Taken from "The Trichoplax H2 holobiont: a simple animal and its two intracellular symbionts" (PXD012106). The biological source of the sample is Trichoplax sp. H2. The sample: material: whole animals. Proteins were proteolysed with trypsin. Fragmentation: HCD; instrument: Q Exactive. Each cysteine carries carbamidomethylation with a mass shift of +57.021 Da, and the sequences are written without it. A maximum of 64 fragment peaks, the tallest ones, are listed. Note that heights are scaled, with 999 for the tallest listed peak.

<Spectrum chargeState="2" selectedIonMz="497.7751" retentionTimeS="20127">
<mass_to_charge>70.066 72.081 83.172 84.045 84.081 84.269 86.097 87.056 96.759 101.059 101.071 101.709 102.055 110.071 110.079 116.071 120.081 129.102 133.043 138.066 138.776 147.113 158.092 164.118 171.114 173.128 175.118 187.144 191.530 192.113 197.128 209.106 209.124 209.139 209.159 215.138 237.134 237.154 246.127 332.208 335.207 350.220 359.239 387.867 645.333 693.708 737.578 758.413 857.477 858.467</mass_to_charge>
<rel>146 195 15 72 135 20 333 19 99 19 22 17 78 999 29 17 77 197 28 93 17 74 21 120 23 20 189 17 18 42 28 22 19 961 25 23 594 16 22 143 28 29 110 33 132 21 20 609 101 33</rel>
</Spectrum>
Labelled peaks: 175.118 y1; 359.239 y3; 645.333 y6; 758.413 y7; 857.477 y8; 237.134 b2; 350.220 b3; 158.092 y1-NH3; 332.208 b3-H2O; 209.139 a2; 171.114 LG internal; 72.081 immonium V; 86.097 immonium L/I; 87.056 immonium N; 110.071 immonium H
Rank 1: HVLGNDIAR
ID confidence: 0.99
Not ruled out: none
Modifications: none | Elemental formula: C42H71N15O13 | Monoisotopic mass: 993.5356 Da | Intensity explained: 73% | Bond coverage: 5 of 8 | Measured neutral mass: 993.536 Da | Order taken from the database: G4-D6, I7-A8